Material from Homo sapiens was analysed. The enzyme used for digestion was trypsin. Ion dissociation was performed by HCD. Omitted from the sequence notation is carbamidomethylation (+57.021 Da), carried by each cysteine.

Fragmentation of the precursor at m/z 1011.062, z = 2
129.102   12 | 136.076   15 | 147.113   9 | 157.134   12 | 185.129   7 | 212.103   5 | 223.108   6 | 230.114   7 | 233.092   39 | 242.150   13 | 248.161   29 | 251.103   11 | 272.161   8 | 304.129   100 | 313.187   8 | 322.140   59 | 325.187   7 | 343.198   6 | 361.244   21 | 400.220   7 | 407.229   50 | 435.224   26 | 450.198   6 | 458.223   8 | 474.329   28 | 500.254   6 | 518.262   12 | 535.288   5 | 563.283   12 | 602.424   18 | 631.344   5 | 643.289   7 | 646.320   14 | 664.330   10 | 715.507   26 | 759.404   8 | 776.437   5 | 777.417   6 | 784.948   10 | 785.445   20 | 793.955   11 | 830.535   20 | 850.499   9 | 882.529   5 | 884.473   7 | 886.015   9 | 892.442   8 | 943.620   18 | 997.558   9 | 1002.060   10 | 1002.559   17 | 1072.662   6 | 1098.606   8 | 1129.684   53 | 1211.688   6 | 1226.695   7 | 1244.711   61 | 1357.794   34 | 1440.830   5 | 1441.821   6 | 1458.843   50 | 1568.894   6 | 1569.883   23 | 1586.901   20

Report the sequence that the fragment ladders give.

Charge 2+ and m/z 1011.062 put the neutral mass of the precursor at 2020.109 Da.

Take water plus a proton (19.018) as the start and read the y series from the C-terminus:
y1 147.113: +128.095 = K
y2 248.161: +101.048 = T
y3 361.244: +113.083 = L/I
y4 474.329: +113.085 = L/I
y5 602.424: +128.095 = K
y6 715.507: +113.083 = L/I
y7 830.535: +115.028 = D
y8 943.620: +113.085 = L/I
y9 1072.662: +129.042 = E
y10 1129.684: +57.022 = G
y11 1244.711: +115.027 = D
y12 1357.794: +113.083 = L/I
y13 1458.843: +101.049 = T
y14 1586.901: +128.058 = Q
Gap between the last y ion and the whole peptide (MH+): 434.22 = an unassigned stretch

Stepping through the b ions from the N-terminus, beginning from a proton (1.007):
b2 251.103: +250.096 = a gap that fits S + Y (order open)
b3 322.140: +71.037 = A
b4 435.224: +113.084 = L/I
b5 563.283: +128.059 = Q
b6 664.330: +101.047 = T
b7 777.417: +113.087 = L/I
b8 892.442: +115.025 = D

These singly charged ions give only part of the sequence: {250.096}ALQTLDGELDLKLLTK. L is written for L/I.

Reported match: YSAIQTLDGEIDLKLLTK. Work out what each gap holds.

250.096 Da is YS, whose residues add up to 250.095.
Total: 2020.109 Da calculated, 2020.109 Da from the precursor.

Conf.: 99%
Peaks accounted for: 147.11 = y1; 248.16 = y2; 361.24 = y3; 474.33 = y4; 602.42 = y5; 715.51 = y6; 830.54 = y7; 943.62 = y8; 1072.66 = y9; 1129.68 = y10; 1244.71 = y11; 1357.79 = y12; 1458.84 = y13; 1586.90 = y14; 793.96 = y14^2+; 850.50 = y15^2+; 886.02 = y16^2+; 251.10 = b2; 322.14 = b3; 435.22 = b4; 563.28 = b5; 664.33 = b6; 777.42 = b7; 892.44 = b8; 129.10 = y1-H2O; 1226.70 = y11-H2O; 1440.83 = y13-H2O; 1441.82 = y13-NH3; 1568.89 = y14-H2O; 1569.88 = y14-NH3; 784.95 = y14-H2O^2+; 785.45 = y14-NH3^2+; 233.09 = b2-H2O; 304.13 = b3-H2O; 646.32 = b6-H2O; 759.40 = b7-H2O; 223.11 = a2; 407.23 = a4; 535.29 = a5; 1002.06 = parent-H2O^2+; 157.13 = int AI-CO; 185.13 = int AI; 212.10 = int QT-H2O; 230.11 = int QT; 242.15 = int IQ; 272.16 = int SAI; 313.19 = int AIQ; 325.19 = int IQT-H2O; 343.20 = int IQT; 400.22 = int SAIQ; 458.22 = int QTLD; 136.08 = imm Y; 1002.56 = parent-H2O^2+ isotope